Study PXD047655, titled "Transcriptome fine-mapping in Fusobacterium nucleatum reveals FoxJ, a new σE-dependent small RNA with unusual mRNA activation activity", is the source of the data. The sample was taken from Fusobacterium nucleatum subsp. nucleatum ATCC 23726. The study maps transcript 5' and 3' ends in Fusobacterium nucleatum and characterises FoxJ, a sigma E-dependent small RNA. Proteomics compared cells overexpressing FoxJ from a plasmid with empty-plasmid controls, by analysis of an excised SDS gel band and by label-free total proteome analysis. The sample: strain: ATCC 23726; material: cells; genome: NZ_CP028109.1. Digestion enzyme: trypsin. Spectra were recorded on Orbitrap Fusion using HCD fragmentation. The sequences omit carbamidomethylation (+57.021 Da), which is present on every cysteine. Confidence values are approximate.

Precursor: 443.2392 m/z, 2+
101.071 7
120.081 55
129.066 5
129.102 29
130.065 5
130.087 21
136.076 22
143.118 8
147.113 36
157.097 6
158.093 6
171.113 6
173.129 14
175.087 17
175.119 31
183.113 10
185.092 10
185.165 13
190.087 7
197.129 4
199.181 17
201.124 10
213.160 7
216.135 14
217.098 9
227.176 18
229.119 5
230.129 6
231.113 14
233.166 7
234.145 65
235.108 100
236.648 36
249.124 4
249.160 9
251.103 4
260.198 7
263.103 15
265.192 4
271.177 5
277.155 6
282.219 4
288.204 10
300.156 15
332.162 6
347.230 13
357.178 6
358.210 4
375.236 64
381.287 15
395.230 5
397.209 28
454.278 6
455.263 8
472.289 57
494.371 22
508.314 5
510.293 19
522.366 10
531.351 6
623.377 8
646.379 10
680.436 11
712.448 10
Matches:
#1 DFILYSK, 98%
Elemental formula: C43H64N8O12 | Theoretical neutral mass: 884.4644 Da | Backbone bonds with an ion: 5 of 6 | Organism: Fusobacterium nucleatum | Residues whose order the peaks leave open: D1-F2
Fragment ions:
mz,ion
235.108,a2
234.145,y2
120.081,immonium F
147.113,y1
129.102,y1-H2O
397.209,y3
136.076,immonium Y
130.087,y1-NH3
510.293,y4
263.103,b2
216.135,y2-H2O
623.377,y5